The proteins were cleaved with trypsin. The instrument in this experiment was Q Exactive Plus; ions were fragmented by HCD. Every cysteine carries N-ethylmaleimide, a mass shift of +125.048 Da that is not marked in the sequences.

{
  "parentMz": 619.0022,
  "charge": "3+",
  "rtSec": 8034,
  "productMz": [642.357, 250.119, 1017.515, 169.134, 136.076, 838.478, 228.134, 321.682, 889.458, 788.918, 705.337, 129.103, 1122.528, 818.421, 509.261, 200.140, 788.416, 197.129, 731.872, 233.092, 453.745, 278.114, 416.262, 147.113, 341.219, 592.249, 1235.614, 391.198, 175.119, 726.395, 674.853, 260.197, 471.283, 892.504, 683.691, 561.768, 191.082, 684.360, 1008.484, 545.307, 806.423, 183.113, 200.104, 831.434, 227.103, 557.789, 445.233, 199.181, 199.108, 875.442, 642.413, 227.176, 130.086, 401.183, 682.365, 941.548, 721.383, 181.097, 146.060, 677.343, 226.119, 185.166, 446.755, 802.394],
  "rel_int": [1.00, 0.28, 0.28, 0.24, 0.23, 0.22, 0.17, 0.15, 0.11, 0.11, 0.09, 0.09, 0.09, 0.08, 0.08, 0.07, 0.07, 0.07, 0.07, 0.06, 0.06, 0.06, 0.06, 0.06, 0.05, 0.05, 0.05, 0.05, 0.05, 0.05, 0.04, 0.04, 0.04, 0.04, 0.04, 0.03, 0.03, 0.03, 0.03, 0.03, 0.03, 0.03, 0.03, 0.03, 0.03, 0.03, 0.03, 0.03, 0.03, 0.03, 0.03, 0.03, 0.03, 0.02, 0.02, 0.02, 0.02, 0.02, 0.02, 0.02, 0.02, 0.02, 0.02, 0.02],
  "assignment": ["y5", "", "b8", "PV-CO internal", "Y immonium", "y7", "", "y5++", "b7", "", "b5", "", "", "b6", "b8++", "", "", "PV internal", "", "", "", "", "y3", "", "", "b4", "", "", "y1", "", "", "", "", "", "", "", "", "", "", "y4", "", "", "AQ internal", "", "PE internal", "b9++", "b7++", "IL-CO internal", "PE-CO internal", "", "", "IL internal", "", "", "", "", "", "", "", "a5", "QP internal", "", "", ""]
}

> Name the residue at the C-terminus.
Arginine (R)

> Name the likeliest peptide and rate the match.
  YQYHILAQPVPEIQR - near certain
Likely also present: NYLNILNDSSSKDELK, 3+, precursor 618.31. Ions: y1 147.113, y2 260.197, b2 278.114, b3 391.198, y7 806.423, y9 1008.484, y10 1122.528, y11 1235.614